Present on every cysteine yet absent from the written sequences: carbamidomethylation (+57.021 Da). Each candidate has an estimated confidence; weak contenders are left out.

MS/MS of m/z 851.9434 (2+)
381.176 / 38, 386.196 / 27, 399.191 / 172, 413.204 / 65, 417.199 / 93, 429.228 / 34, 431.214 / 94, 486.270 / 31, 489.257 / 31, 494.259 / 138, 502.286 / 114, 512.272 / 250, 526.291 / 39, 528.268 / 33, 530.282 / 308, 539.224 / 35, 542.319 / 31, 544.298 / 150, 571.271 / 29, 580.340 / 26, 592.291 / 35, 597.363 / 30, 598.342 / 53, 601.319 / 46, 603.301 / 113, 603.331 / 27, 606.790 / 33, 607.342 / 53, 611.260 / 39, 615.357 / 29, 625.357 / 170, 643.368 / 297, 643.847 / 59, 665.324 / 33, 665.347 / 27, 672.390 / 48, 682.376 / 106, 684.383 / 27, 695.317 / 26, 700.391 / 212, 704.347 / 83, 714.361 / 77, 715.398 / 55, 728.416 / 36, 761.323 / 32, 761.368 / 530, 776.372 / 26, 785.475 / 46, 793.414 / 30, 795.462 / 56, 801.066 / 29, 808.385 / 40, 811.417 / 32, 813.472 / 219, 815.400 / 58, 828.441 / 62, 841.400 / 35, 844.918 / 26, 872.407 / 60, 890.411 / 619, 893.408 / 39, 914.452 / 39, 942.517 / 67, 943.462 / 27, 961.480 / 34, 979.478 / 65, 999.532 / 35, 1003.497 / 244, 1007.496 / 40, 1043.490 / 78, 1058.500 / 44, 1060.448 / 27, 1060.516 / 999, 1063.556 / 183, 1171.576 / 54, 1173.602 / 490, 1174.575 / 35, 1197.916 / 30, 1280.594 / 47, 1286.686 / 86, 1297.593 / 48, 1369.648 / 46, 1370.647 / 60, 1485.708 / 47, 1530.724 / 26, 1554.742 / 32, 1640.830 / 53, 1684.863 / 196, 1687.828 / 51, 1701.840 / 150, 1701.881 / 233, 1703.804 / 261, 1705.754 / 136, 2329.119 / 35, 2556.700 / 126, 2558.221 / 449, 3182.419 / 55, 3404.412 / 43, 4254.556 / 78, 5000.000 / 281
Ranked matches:
#1 VDTTLLGIEGTNWQR - near certain
Modified residues: none
Chemical formula: C74H119N21O25
Calculated monoisotopic mass: 1701.8686 Da
Error: +2.1 ppm
Observed mass: 1701.872 Da
What each peak is: b4-H2O = 399.191, b4 = 417.199, internal DTTL = 431.214, y3 = 489.257, a5 = 502.286, b5-H2O = 512.272, b5 = 530.282, y4 = 603.301, b6-H2O = 625.357, b6 = 643.368, y11^2 = 643.847, a7 = 672.390, b7-H2O = 682.376, b7 = 700.391, y5 = 704.347, y6 = 761.368, a8 = 785.475, b8-H2O = 795.462, b8 = 813.472, y7-H2O = 872.407, y7 = 890.411, b9 = 942.517, b10 = 999.532, y8 = 1003.497, y9-NH3 = 1043.490, y9 = 1060.516, y10 = 1173.602, y11 = 1286.686

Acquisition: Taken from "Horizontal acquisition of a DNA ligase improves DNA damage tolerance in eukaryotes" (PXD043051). Sample origin: Adineta vaga. Recorded for this sample: material: whole animal soluble protein extract. Digested with trypsin. Data acquired on timsTOF Pro.